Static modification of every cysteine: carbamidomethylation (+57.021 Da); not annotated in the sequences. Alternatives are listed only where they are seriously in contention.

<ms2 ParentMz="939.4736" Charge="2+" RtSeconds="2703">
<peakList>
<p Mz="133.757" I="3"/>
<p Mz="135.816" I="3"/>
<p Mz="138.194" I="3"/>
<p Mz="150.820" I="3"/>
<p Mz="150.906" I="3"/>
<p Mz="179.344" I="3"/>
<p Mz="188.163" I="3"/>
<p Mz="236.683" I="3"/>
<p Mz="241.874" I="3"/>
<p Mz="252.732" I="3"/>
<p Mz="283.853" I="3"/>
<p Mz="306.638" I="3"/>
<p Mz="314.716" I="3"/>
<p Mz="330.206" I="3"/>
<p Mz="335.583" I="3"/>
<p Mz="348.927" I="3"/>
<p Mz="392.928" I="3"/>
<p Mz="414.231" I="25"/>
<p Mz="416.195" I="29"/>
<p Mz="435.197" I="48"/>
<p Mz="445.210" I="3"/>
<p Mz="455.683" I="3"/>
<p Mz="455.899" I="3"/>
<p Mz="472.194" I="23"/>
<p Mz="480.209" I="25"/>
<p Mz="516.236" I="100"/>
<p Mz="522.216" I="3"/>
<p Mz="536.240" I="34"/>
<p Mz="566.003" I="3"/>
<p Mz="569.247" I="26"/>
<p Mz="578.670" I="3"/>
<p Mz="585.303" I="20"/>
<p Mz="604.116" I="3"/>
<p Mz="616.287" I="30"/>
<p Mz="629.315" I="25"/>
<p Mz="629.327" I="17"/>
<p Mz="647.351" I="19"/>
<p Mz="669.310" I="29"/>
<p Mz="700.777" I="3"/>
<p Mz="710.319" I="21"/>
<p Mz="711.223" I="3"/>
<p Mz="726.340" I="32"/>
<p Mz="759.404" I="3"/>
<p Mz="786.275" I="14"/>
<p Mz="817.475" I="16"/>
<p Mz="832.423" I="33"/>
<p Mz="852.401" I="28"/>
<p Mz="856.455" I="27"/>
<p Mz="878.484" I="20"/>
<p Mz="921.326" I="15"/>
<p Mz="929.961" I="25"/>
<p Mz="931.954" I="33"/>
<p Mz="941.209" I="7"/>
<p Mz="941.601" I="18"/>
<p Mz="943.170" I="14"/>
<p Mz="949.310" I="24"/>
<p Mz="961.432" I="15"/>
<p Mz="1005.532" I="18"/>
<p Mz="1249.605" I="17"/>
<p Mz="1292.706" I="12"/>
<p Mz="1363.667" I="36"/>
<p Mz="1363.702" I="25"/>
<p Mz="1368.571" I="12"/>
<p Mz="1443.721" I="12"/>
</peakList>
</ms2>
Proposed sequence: NTSNVIKEESELVEMR
Conf.: 0.80
Other candidates: none close
Peak identities: 414.231 is internal SNVI, 435.197 is y3, 516.236 is b5, 616.287 is b11++, 629.327 is b6, 647.351 is y5, 852.401 is b15++, 1249.605 is y10, 1443.721 is b13

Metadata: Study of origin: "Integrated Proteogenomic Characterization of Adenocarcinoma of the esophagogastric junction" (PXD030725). The sample under study is from Homo sapiens. The sample: material: esophagogastric junction tissue. Peptides were produced with trypsin as the protease. MS used: autoflex.